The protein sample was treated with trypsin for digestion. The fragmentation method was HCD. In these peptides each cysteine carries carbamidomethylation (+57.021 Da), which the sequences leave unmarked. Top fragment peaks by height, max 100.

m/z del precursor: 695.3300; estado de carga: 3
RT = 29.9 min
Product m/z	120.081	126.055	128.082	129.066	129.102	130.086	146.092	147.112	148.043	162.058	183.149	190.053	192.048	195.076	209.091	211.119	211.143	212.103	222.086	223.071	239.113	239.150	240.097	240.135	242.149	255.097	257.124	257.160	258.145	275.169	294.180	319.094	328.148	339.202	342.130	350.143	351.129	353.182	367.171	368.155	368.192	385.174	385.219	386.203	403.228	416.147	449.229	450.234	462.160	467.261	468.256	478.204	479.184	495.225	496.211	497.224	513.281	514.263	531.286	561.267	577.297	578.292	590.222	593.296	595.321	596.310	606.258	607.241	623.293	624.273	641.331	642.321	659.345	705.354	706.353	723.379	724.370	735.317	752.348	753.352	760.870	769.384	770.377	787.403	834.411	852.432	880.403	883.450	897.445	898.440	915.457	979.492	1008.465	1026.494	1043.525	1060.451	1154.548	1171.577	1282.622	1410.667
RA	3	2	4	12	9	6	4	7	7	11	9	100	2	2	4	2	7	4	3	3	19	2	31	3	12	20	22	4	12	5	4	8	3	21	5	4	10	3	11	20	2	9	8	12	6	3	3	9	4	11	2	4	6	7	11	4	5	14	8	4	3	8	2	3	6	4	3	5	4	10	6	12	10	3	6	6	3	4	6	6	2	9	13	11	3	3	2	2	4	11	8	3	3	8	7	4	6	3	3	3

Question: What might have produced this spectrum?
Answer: [+42.0106]-M[+15.9949]EPLQQQQQQQQQQQK (prob. 0.99)

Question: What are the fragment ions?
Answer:
  147.112 y1
  275.169 y2
  403.228 y3
  531.286 y4
  659.345 y5
  787.403 y6
  915.457 y7
  1043.525 y8
  1171.577 y9
  883.450 y14 2+
  190.053 b1
  319.094 b2
  416.147 b3
  129.102 y1-H2O
  130.086 y1-NH3
  257.160 y2-H2O
  258.145 y2-NH3
  385.219 y3-H2O
  386.203 y3-NH3
  514.263 y4-NH3
  642.321 y5-NH3
  770.377 y6-NH3
  898.440 y7-NH3
  1026.494 y8-NH3
  1154.548 y9-NH3
  1282.622 y10-NH3
  1410.667 y11-NH3
  255.097 b2-CH4SO
  162.058 a1
  339.202 int(PLQ)
  467.261 int(PLQQ)
  595.321 int(PLQQQ)
  723.379 int(PLQQQQ)

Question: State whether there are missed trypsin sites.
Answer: There are none.

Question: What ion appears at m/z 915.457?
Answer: The ion observed at m/z 915.457 is y7. It represents the last 7 residues (QQQQQQK), charge 1+.